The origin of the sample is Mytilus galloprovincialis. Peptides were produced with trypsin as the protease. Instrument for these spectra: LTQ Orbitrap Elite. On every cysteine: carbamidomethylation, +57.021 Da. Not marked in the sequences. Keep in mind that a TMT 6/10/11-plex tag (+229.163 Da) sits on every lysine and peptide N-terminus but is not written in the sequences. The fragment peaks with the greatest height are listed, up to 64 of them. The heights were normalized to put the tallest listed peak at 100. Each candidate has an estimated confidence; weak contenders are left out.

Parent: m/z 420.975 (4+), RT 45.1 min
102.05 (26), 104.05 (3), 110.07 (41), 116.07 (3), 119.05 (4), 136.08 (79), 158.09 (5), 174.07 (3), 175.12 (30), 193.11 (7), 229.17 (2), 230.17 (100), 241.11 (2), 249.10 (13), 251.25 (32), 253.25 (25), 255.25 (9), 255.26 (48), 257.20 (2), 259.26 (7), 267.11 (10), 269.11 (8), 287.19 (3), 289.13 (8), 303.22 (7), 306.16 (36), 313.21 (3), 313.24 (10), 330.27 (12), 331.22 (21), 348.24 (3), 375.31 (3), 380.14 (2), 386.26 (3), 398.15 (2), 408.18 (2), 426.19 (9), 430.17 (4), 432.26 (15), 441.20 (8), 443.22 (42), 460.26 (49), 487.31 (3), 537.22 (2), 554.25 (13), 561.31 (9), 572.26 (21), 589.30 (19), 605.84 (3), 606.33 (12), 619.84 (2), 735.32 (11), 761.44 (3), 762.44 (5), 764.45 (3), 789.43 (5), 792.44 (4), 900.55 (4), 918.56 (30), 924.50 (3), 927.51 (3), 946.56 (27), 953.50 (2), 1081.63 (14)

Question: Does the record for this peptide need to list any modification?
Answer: Modifications to report: none.

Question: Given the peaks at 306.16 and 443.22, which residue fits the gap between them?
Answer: Delta = 137.06; match: histidine (H) (residue mass 137.06).

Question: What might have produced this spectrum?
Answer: TEEKYEHMR
Confidence: near certain

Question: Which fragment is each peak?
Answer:
| m/z | ion |
|---|---|
| 175.12 | y1 |
| 306.16 | y2 |
| 443.22 | y3 |
| 572.26 | y4 |
| 735.32 | y5 |
| 331.22 | b1 |
| 460.26 | b2 |
| 589.30 | b3 |
| 946.56 | b4 |
| 619.84 | b6++ |
| 158.09 | y1-NH3 |
| 289.13 | y2-NH3 |
| 426.19 | y3-NH3 |
| 554.25 | y4-H2O |
| 303.22 | a1 |
| 432.26 | a2 |
| 561.31 | a3 |
| 918.56 | a4 |
| 241.11 | int. HM-CO |
| 249.10 | int. EH-H2O |
| 267.11 | int. EH |
| 269.11 | int. HM |
| 380.14 | int. EHM-H2O |
| 398.15 | int. EHM |
| 430.17 | int. YEH |
| 487.31 | int. EK |
| 102.05 | immonium E |
| 104.05 | immonium M |
| 110.07 | immonium H |
| 136.08 | immonium Y |
| 230.17 | whole tag |